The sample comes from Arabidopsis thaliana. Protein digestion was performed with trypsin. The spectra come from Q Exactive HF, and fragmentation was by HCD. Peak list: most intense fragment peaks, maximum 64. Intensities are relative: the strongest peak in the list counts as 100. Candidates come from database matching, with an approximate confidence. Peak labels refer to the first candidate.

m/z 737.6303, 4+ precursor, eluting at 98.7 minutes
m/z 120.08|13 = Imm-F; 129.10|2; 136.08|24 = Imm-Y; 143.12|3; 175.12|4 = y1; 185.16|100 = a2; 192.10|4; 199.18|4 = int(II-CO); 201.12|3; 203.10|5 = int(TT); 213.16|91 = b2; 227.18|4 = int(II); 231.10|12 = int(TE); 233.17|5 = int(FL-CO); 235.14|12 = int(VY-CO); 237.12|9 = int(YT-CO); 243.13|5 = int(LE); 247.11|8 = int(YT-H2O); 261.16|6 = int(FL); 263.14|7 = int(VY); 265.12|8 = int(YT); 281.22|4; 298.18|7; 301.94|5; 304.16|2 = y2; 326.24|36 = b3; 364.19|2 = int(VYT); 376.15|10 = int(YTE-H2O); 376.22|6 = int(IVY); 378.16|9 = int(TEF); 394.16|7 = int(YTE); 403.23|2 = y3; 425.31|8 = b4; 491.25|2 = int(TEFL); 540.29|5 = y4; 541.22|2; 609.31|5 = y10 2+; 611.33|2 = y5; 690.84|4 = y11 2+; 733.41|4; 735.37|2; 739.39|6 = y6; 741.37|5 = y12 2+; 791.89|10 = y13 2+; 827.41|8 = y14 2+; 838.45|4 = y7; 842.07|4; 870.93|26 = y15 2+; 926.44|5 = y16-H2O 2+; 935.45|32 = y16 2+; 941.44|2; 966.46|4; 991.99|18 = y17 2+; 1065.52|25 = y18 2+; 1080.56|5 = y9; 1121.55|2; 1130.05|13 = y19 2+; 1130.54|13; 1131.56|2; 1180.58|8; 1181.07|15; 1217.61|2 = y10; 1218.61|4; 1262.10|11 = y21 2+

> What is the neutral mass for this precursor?
2946.492 Da, which is the difference m/z − 1.00728 multiplied by 4.

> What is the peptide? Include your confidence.
VIIVYTEFLESATTYHNQVQAHVER
How sure: 0.99